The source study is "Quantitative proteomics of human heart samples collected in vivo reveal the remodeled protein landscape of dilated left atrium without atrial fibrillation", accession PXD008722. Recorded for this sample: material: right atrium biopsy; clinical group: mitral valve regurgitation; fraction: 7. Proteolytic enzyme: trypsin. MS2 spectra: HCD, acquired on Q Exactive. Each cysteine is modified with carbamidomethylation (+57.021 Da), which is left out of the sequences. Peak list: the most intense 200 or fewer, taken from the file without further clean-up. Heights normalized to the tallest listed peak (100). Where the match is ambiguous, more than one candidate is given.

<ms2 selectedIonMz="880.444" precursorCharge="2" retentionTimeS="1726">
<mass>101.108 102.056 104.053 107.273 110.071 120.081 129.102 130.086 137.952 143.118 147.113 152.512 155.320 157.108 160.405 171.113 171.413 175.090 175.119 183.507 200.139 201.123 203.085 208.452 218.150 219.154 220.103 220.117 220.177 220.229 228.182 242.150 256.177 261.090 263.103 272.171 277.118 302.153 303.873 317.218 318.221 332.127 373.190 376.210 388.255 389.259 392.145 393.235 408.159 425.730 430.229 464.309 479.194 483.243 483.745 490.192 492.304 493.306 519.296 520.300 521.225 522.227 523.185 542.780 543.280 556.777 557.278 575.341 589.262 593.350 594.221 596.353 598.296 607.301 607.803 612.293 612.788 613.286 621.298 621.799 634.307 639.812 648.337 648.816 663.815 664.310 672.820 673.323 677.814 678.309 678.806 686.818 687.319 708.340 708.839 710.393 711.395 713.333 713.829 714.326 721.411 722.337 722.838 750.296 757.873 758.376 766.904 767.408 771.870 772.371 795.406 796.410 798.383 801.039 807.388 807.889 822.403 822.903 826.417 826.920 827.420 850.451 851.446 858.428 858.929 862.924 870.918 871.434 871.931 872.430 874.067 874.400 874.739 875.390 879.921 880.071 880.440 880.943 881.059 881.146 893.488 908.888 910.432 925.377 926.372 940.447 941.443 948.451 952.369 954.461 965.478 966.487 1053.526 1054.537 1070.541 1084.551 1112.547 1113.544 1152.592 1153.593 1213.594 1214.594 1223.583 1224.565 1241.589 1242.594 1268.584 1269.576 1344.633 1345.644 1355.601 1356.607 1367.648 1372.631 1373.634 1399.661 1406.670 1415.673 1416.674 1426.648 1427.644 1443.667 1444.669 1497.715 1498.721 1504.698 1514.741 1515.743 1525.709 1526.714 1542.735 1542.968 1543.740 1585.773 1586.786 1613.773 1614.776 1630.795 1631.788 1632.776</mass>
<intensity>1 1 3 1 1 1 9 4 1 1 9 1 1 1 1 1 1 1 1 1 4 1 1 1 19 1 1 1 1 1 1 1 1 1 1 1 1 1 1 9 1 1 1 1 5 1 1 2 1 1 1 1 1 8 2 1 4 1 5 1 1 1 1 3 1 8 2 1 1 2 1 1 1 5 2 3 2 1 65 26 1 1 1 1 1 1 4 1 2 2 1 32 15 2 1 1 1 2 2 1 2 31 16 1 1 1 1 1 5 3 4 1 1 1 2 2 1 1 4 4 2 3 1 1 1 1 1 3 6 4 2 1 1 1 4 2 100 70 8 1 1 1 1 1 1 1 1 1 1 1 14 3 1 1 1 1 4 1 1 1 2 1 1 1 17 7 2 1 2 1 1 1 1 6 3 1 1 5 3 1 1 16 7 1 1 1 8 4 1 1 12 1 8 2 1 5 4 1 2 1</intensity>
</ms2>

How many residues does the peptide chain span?
15 residues in total.

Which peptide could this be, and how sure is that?
1) RVHVTQEDFEMAVAK | high, 99%

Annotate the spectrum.
101.108 (immonium K); 102.056 (immonium E); 104.053 (immonium M); 110.071 (immonium H); 120.081 (immonium F); 129.102 (y1-H2O+); 130.086 (y1-NH3+); 143.118 (internal AV-CO); 147.113 (y1+); 171.113 (internal AV); 175.090 (internal MA-CO); 200.139 (y2-H2O+); 201.123 (y2-NH3+); 203.085 (internal MA); 218.150 (y2+); 219.154 (y2+ M+1); 228.182 (a2+); 242.150 (internal AVA); 256.177 (b2+); 261.090 (internal EM); 263.103 (internal DF); 277.118 (internal FE); 302.153 (internal MAV); 317.218 (y3+); 318.221 (y3+ M+1); 332.127 (internal EMA); 373.190 (internal MAVA); 376.210 (b3-NH3+); 388.255 (y4+); 389.259 (y4+ M+1); 392.145 (internal EDF); 393.235 (b3+); 408.159 (internal FEM); 425.730 (b7++); 464.309 (a4+); 479.194 (internal FEMA); 483.243 (b8++); 483.745 (b8++ M+1); 492.304 (b4+); 493.306 (b4+ M+1); 519.296 (y5+); 520.300 (y5+ M+1); 523.185 (internal DFEM); 556.777 (b9++); 557.278 (b9++ M+1); 575.341 (b5-H2O+); 593.350 (b5+); 612.293 (b10-H2O++); 621.298 (b10++); 621.799 (b10++ M+1); 648.337 (y6+); 677.814 (b11-H2O++); 678.309 (b11-H2O++ M+1); 678.806 (b11-H2O++ M+2); 686.818 (b11++); 687.319 (b11++ M+1); 713.333 (b12-H2O++); 713.829 (b12-NH3++); 714.326 (b12-NH3++ M+1); 721.411 (b6+); 722.337 (b12++); 722.838 (b12++ M+1); 771.870 (b13++); 772.371 (b13++ M+1); 795.406 (y7+); 796.410 (y7+ M+1); 798.383 (b14-H2O++); 807.388 (b14++); 807.889 (b14++ M+1); 850.451 (b7+); 871.434 (prec-H2O++); 871.931 (prec-NH3++); 872.430 (prec-NH3++ M+1); 880.440 (prec++); 880.943 (prec++ M+1); 910.432 (y8+); 948.451 (b8-NH3+); 965.478 (b8+); 966.487 (b8+ M+1); 1084.551 (a9+); 1112.547 (b9+); 1113.544 (b9+ M+1); 1213.594 (a10+); 1214.594 (a10+ M+1); 1223.583 (b10-H2O+); 1224.565 (b10-NH3+); 1241.589 (b10+); 1242.594 (b10+ M+1); 1268.584 (y11+); 1344.633 (a11+); 1345.644 (a11+ M+1); 1355.601 (b11-NH3+); 1356.607 (b11-NH3+ M+1); 1367.648 (y12+); 1372.631 (b11+); 1373.634 (b11+ M+1); 1415.673 (a12+); 1416.674 (a12+ M+1); 1426.648 (b12-NH3+); 1427.644 (b12-NH3+ M+1); 1443.667 (b12+); 1444.669 (b12+ M+1); 1504.698 (y13+); 1514.741 (a13+); 1515.743 (a13+ M+1); 1525.709 (b13-NH3+); 1526.714 (b13-NH3+ M+1); 1542.735 (b13+); 1543.740 (b13+ M+1); 1585.773 (y14-H2O+); 1586.786 (y14-H2O+ M+1); 1613.773 (b14+); 1614.776 (b14+ M+1)

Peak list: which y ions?
y1, y2, y3, y4, y5, y6, y7, y8, y11, y12 and y13.

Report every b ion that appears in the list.
b2, b3, b4, b5, b6, b7, b8, b9, b10, b11, b12, b13 and b14.

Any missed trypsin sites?
1 found, after R1.